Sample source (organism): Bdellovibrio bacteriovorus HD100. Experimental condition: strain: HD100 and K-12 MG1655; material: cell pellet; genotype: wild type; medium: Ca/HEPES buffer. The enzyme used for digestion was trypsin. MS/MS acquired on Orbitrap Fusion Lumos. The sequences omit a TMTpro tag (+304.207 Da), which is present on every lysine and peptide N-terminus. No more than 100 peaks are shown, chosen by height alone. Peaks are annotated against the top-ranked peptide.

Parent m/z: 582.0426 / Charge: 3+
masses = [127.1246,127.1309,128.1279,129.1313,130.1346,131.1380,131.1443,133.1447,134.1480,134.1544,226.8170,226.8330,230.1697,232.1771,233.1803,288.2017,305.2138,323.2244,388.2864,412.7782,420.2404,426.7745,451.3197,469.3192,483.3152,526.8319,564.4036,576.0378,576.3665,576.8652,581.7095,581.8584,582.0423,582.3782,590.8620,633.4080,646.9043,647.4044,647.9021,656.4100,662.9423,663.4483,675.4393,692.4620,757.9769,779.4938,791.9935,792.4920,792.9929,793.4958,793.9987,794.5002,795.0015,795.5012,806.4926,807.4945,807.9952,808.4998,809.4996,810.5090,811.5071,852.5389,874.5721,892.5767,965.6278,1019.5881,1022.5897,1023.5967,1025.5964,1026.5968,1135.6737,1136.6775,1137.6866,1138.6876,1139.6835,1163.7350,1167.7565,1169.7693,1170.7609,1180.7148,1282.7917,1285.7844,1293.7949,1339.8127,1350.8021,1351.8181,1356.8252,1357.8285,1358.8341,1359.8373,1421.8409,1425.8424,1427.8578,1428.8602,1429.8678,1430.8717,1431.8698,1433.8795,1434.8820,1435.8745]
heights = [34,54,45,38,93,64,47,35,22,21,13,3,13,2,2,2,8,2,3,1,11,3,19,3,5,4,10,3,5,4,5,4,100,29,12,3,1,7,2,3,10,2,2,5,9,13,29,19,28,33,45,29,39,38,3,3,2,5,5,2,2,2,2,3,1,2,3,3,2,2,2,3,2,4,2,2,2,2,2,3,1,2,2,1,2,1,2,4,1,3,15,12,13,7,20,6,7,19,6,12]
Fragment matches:
451.3197 y(1) +K
564.4036 y(2) +I
692.4620 y(3) +Q
779.4938 y(4) +S
892.5767 y(5) +L
662.9423 y(6)++ +K
420.2404 b(1) +D
852.5389 b(2) +K
426.7745 b(2)++
965.6278 b(3) +L
483.3152 b(3)++
526.8319 b(4)++ +S
1180.7148 b(5) +Q
590.8620 b(5)++
1293.7949 b(6) +I
647.4044 b(6)++
675.4393 y(3)-NH3
874.5721 y(5)-H2O
576.0378 p-H2O+++
576.3665 p-NH3+++
582.0423 p+++
305.2138 tag ion
127.1246 tag reporter
127.1309 tag reporter
128.1279 tag reporter
129.1313 tag reporter
130.1346 tag reporter
131.1380 tag reporter
131.1443 tag reporter
133.1447 tag reporter
134.1480 tag reporter
134.1544 tag reporter
582.3782 p+++ 13C
647.9021 b(6)++ 13C
663.4483 y(6)++ 13C
Sequence: DKLSQIK (likely); else DKLSQLK (long shot)
I/L variants: identical fragment masses.
Observed mass: 1743.106 Da